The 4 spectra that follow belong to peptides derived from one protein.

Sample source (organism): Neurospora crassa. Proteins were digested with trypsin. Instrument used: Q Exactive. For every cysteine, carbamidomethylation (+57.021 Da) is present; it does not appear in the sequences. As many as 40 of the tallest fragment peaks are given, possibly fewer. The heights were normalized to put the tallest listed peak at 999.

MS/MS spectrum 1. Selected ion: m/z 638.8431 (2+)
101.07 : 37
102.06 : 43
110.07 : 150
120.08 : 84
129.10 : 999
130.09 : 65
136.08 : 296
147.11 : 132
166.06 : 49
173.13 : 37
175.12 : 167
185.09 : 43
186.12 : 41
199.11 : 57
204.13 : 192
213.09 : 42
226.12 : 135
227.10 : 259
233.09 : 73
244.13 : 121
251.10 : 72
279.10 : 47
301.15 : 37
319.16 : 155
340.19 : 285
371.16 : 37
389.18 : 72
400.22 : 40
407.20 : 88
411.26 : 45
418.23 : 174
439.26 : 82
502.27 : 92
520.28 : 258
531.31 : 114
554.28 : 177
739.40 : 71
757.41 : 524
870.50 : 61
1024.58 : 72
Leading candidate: YDKIPEIVDGK (99%)
Assigned peaks:
101.07 : 37 ?
102.06 : 43 imm E
110.07 : 150 ?
120.08 : 84 ?
129.10 : 999 y1-H2O
130.09 : 65 y1-NH3
136.08 : 296 imm Y
147.11 : 132 y1
166.06 : 49 ?
173.13 : 37 ?
175.12 : 167 ?
185.09 : 43 ?
186.12 : 41 y2-H2O
199.11 : 57 internal PE-CO
204.13 : 192 y2
213.09 : 42 ?
226.12 : 135 ?
227.10 : 259 internal PE
233.09 : 73 ?
244.13 : 121 internal DK
251.10 : 72 a2
279.10 : 47 b2
301.15 : 37 y3-H2O
319.16 : 155 y3
340.19 : 285 internal IPE
371.16 : 37 ?
389.18 : 72 b3-H2O
400.22 : 40 y4-H2O
407.20 : 88 b3
411.26 : 45 ?
418.23 : 174 y4
439.26 : 82 internal PEIV
502.27 : 92 b4-H2O
520.28 : 258 b4
531.31 : 114 y5
554.28 : 177 internal PEIVD
739.40 : 71 y7-H2O
757.41 : 524 y7
870.50 : 61 y8
1024.58 : 72 ?

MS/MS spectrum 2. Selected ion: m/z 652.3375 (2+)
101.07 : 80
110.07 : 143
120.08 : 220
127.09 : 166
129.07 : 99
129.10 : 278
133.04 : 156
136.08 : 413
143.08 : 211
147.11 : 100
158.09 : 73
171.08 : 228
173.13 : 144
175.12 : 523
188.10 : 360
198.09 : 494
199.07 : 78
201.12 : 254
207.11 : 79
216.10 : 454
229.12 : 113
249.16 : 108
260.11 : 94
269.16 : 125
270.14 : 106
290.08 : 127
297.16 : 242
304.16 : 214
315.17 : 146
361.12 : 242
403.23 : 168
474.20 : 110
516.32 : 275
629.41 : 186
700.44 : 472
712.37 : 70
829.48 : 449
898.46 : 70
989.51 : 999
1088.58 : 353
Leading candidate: NTVCEALLVER (99%)
Assigned peaks:
101.07 : 80 ?
110.07 : 143 ?
120.08 : 220 ?
127.09 : 166 ?
129.07 : 99 ?
129.10 : 278 ?
133.04 : 156 imm C(cam)
136.08 : 413 ?
143.08 : 211 ?
147.11 : 100 ?
158.09 : 73 y1-NH3
171.08 : 228 ?
173.13 : 144 internal TV-CO
175.12 : 523 y1
188.10 : 360 a2
198.09 : 494 b2-H2O
199.07 : 78 b2-NH3
201.12 : 254 internal TV
207.11 : 79 ?
216.10 : 454 b2
229.12 : 113 internal VE
249.16 : 108 ?
260.11 : 94 internal VC
269.16 : 125 ?
270.14 : 106 ?
290.08 : 127 internal CE
297.16 : 242 b3-H2O
304.16 : 214 y2
315.17 : 146 b3
361.12 : 242 internal CEA
403.23 : 168 y3
474.20 : 110 internal CEAL
516.32 : 275 y4
629.41 : 186 ?
700.44 : 472 y6
712.37 : 70 ?
829.48 : 449 y7
898.46 : 70 ?
989.51 : 999 y8
1088.58 : 353 y9

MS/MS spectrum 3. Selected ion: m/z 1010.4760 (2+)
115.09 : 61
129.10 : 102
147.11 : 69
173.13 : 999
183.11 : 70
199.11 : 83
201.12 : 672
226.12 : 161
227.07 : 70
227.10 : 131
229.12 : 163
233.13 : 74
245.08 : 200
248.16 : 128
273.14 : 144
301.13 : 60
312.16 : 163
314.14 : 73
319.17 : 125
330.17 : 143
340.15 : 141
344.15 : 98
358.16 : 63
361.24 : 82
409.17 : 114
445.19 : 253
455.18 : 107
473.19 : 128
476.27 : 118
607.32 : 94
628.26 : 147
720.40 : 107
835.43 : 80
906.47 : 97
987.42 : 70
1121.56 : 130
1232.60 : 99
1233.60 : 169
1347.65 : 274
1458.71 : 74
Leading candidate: TVEDLDPESQADLMDLTK (99%)
Assigned peaks:
115.09 : 61 ?
129.10 : 102 y1-H2O
147.11 : 69 y1
173.13 : 999 a2
183.11 : 70 b2-H2O
199.11 : 83 internal PE-CO
201.12 : 672 b2
226.12 : 161 ?
227.07 : 70 internal ED-H2O
227.10 : 131 internal PE
229.12 : 163 internal VE
233.13 : 74 ?
245.08 : 200 internal ED
248.16 : 128 y2
273.14 : 144 ?
301.13 : 60 ?
312.16 : 163 b3-H2O
314.14 : 73 internal PES
319.17 : 125 ?
330.17 : 143 b3
340.15 : 141 internal EDL-H2O
344.15 : 98 internal VED
358.16 : 63 internal EDL
361.24 : 82 y3
409.17 : 114 ?
445.19 : 253 b4
455.18 : 107 ?
473.19 : 128 internal EDLD
476.27 : 118 y4
607.32 : 94 y5
628.26 : 147 internal PESQAD
720.40 : 107 y6
835.43 : 80 y7
906.47 : 97 y8
987.42 : 70 ?
1121.56 : 130 y10
1232.60 : 99 y11-H2O
1233.60 : 169 ?
1347.65 : 274 y12
1458.71 : 74 ?

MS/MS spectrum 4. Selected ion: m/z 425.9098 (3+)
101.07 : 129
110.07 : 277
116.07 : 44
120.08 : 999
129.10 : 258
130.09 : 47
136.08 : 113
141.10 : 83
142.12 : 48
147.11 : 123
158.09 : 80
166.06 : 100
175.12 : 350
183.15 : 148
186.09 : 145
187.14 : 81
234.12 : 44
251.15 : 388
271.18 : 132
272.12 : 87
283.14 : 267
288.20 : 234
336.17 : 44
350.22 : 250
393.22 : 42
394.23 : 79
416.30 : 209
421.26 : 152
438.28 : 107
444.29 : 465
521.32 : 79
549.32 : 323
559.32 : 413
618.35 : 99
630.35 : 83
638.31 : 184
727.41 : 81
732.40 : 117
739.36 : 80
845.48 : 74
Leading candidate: IHVAQPADGVLR (99%)
Assigned peaks:
101.07 : 129 imm Q
110.07 : 277 imm H
116.07 : 44 ?
120.08 : 999 ?
129.10 : 258 ?
130.09 : 47 ?
136.08 : 113 ?
141.10 : 83 ?
142.12 : 48 ?
147.11 : 123 ?
158.09 : 80 y1-NH3
166.06 : 100 ?
175.12 : 350 y1
183.15 : 148 ?
186.09 : 145 ?
187.14 : 81 ?
234.12 : 44 ?
251.15 : 388 b2
271.18 : 132 y2-NH3
272.12 : 87 internal DGV
283.14 : 267 ?
288.20 : 234 y2
336.17 : 44 ?
350.22 : 250 b3
393.22 : 42 ?
394.23 : 79 ?
416.30 : 209 ?
421.26 : 152 b4
438.28 : 107 ?
444.29 : 465 y4
521.32 : 79 a5
549.32 : 323 b5
559.32 : 413 y5
618.35 : 99 ?
630.35 : 83 y6
638.31 : 184 ?
727.41 : 81 y7
732.40 : 117 ?
739.36 : 80 ?
845.48 : 74 ?

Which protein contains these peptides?
Nucleolar GTP-binding protein 1 (NCU05289, Q7S908).

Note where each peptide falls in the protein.
TVEDLDPESQADLMDLTK (292-309), NTVCEALLVER (331-341), IHVAQPADGVLR (367-378), YDKIPEIVDGK (433-443).

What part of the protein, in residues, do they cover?
The peptides cover 52 of the 666 residues, i.e. 8%.